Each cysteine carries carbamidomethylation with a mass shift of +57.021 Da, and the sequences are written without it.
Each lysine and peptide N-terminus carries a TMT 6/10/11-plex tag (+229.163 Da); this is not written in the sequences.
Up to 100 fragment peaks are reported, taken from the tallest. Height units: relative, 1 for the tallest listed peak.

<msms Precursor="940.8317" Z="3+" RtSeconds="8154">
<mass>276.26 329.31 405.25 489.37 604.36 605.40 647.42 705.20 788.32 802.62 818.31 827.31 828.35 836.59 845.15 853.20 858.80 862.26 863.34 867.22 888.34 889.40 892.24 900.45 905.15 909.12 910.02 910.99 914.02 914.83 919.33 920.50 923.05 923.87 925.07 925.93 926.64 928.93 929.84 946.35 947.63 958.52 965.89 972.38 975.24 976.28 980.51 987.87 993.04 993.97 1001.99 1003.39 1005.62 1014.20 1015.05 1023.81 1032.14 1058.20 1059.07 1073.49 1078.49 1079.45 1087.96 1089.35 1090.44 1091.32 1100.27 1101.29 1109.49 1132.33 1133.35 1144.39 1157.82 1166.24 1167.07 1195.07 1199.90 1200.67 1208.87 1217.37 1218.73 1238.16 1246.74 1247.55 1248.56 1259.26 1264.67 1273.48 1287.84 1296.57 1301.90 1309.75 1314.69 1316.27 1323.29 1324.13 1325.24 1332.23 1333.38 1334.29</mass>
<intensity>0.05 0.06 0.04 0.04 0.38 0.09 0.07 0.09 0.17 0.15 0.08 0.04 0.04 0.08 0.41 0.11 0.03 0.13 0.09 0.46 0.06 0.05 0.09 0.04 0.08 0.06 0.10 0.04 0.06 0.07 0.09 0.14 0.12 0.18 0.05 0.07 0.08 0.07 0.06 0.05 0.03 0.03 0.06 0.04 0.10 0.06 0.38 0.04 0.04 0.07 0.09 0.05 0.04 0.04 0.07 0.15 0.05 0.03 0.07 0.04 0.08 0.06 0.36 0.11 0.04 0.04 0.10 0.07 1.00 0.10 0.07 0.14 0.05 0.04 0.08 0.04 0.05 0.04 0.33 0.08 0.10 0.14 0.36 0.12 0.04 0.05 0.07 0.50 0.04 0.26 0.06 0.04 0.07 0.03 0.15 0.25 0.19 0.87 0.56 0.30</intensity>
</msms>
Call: VCDTLQGENKELLSQLEETR (prob. 99%)
Molecular formula: C113[13C]8H204N30[15N]2O42S
Calculated mass: 2819.4741 Da
Explained intensity: 50%
Backbone bonds with an ion: 17 of 19
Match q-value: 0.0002
Observed mass: 2819.473 Da
Fragment assignments:
m/z 276.26: y2
m/z 329.31: b1
m/z 405.25: y3
m/z 489.37: b2
m/z 604.36: b3
m/z 605.40: b3 isotope
m/z 647.42: y5
m/z 705.20: b4
m/z 788.32: y11++
m/z 802.62: b10++
m/z 818.31: b5
m/z 845.15: y12++
m/z 862.26: y7
m/z 863.34: y7 isotope
m/z 867.22: b11++
m/z 923.87: b12++
m/z 980.51: b13++
m/z 1001.99: y15++
m/z 1023.81: b14++
m/z 1087.96: b15++
m/z 1100.27: y17-H2O++
m/z 1109.49: y17++
m/z 1144.39: b16++
m/z 1167.07: y18++
m/z 1208.87: b17++
m/z 1218.73: a9
m/z 1246.74: b9 or y19++
m/z 1273.48: b18++
m/z 1324.13: b19++

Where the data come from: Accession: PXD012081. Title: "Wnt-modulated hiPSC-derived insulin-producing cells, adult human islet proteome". Sample organism: Homo sapiens. The protease used was trypsin. Acquired on Orbitrap Fusion with CID. Fragment m/z values are accurate only to about 0.5.